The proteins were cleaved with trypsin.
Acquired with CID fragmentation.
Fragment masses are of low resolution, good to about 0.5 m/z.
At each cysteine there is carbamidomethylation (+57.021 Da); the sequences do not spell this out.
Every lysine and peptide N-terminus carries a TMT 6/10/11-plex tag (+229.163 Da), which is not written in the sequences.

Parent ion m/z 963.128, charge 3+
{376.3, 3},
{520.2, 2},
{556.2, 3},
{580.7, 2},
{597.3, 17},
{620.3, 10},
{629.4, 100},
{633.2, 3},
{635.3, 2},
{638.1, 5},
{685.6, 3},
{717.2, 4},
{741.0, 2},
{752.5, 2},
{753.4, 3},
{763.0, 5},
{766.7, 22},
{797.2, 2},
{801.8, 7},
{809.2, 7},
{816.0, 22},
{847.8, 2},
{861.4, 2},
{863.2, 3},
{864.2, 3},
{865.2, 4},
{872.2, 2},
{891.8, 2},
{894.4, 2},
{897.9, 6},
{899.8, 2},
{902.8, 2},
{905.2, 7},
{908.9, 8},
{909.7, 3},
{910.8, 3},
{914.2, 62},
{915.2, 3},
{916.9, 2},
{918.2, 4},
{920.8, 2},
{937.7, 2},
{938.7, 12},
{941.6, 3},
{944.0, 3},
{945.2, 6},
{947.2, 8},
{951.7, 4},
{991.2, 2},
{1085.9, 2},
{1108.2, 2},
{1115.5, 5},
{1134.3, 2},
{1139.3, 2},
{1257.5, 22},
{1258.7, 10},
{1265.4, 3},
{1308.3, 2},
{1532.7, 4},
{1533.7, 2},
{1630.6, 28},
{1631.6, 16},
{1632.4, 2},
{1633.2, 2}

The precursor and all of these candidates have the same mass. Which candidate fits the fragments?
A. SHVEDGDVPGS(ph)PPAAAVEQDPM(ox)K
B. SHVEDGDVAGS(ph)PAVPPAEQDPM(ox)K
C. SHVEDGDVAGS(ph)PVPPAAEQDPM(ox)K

B.

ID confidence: 99%
Interpreted peaks:
376.3 → y1 +K
620.3 → y3 +PM(ox)
1257.5 → y9
629.4 → y9++
763.0 → y12++ +PAV
1139.3 → b9
1630.6 → b14
816.0 → b14++
861.4 → y15-H3PO4++
1265.4 → b11-H3PO4
633.2 → b11-H3PO4++
1532.7 → b14-H3PO4
766.7 → b13++ or b14-H3PO4++
1258.7 → y9 M+1
1533.7 → b14-H3PO4 M+1
1631.6 → b14 M+1